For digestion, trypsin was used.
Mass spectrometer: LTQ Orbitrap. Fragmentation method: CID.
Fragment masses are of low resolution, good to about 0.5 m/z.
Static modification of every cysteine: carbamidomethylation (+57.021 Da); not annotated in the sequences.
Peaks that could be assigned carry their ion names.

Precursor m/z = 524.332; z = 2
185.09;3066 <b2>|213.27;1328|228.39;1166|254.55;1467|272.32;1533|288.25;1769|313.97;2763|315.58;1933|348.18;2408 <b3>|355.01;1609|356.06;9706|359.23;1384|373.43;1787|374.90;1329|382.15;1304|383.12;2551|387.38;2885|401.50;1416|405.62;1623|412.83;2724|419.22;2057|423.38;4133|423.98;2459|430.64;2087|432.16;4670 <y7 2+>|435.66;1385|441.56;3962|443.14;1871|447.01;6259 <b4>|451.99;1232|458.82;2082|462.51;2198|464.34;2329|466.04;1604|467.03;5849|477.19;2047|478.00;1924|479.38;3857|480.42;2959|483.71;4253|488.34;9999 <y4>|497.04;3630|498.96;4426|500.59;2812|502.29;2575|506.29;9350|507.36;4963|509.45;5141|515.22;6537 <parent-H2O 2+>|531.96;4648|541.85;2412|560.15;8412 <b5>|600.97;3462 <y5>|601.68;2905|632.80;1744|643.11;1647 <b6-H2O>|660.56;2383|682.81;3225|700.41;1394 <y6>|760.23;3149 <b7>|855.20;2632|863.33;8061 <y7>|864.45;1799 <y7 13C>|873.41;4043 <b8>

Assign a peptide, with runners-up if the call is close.
LAYVLTVLR, near certain, 99%

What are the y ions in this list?
y4, y5, y6 and y7.

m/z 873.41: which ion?
At m/z 873.41: b8, corresponding to the first 8 residues (LAYVLTVL), charge 1+.

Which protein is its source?
Glutamate 5-kinase (proB, A0A2T5IFU8), residues 38 to 46.

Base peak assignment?
Ion y4 is the peak at m/z 488.34: the last 4 residues (TVLR), charge 1+.